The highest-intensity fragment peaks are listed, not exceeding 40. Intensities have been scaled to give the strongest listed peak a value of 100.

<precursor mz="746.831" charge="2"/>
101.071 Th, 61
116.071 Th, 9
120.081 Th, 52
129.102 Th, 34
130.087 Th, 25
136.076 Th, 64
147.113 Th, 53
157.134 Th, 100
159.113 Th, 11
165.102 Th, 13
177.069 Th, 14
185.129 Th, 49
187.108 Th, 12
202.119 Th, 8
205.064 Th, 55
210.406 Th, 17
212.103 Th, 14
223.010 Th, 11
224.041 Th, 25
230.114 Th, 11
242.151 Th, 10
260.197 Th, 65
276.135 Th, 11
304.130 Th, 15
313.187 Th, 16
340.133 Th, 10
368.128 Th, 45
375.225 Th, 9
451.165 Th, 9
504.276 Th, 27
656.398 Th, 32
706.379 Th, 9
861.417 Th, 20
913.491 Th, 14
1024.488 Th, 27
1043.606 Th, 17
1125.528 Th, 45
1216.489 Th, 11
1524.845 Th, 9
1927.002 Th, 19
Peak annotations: 260.197 = y2, 136.076 = imm(Y), 205.064 = b2, 147.113 = y1, 1125.528 = y9, 368.128 = b3, 129.102 = y1-H2O, 1024.488 = y8, 504.276 = y4, 130.087 = y1-NH3, 861.417 = y7, 304.130 = b3-CH4SO, 177.069 = a2, 340.133 = a3, 375.225 = y3, 451.165 = b4-H2O
Putative peptide: M[+15.9949]GYTYDEIEDLK (99%)
Mods: oxidation on M1 | Theoretical neutral mass: 1491.6439 Da | Cleavages seen: 8 of 11 | Protein match: Serine-protein kinase RsbW (rsbW, P17904) | Residues: 33-44 | Organism: Bacillus subtilis | Measured neutral mass: 1491.647 Da | Order taken from the database: M1-G2, D6-I8

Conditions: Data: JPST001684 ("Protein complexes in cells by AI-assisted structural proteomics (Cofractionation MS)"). Sampled organism(s): Bacillus subtilis subsp. subtilis str. 168. Sample conditions: strain: 168. Cleaved with trypsin. The mass spectrometer used for acquisition was Q Exactive.